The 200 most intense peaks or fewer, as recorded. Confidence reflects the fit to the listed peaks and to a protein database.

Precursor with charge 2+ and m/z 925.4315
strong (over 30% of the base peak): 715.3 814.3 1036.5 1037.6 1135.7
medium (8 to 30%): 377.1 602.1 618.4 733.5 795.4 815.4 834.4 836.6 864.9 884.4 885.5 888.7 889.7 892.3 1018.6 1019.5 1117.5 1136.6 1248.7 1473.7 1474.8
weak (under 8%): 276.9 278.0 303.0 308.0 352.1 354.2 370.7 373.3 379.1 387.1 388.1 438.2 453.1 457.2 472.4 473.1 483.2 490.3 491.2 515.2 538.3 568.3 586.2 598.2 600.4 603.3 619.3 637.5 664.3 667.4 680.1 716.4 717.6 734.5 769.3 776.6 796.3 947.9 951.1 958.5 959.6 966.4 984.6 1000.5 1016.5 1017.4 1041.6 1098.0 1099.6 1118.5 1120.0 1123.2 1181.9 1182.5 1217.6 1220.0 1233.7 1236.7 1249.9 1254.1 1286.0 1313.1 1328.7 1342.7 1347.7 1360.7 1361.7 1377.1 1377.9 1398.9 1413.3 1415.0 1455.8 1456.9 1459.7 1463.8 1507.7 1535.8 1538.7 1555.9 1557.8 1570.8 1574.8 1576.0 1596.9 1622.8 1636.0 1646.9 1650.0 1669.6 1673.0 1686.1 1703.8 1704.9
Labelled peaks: {"377.1": "y3", "490.3": "y4", "618.4": "y5", "733.5": "y6", "834.4": "y7", "1036.5": "y9", "1135.7": "y10", "1248.7": "y11", "602.1": "b5", "715.3": "b6", "814.3": "b7", "1016.5": "b9", "1117.5": "b10", "1473.7": "b13", "1574.8": "b14", "1703.8": "b15", "600.4": "y5-H2O", "1018.6": "y9-H2O", "1019.5": "y9-NH3", "1099.6": "b10-H2O", "1342.7": "b12-H2O", "1455.8": "b13-H2O", "603.3": "b5 isotope", "619.3": "y5 isotope", "734.5": "y6 isotope", "815.4": "b7 isotope", "1037.6": "y9 isotope", "1136.6": "y10 isotope", "1249.9": "y11 isotope", "1456.9": "b13-H2O isotope", "1474.8": "b13 isotope", "1576.0": "b14 isotope"}
Suggested sequence: DVEEELVDSTDQLTEK
Match confidence: 99%
Molecular formula: C76H124N18O35
Monoisotopic mass: 1848.8476 Da
Error: +0.4 ppm
Share of listed intensity explained: 58%
Bonds covered: 10 of 15
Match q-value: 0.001
Neutral mass: 1848.848 Da
Peptide ends: one end was not made by the enzyme
Residues whose order the peaks leave open: D1-E5, D8-S9

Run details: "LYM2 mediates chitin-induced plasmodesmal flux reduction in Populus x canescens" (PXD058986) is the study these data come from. The biological source of the sample is Populus tremula x Populus alba. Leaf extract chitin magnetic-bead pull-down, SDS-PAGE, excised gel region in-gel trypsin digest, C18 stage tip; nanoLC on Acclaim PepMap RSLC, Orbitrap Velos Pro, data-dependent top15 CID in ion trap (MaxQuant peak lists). Conditions of this sample: strain: INRA 717-1B4; material: leaf; extract: chitin bead affinity pull-down, SDS-PAGE gel slice in-gel tryptic digest. Digested with trypsin. The instrument in this experiment was LTQ Orbitrap Velos. Expect fragment mass errors of up to 0.5 m/z.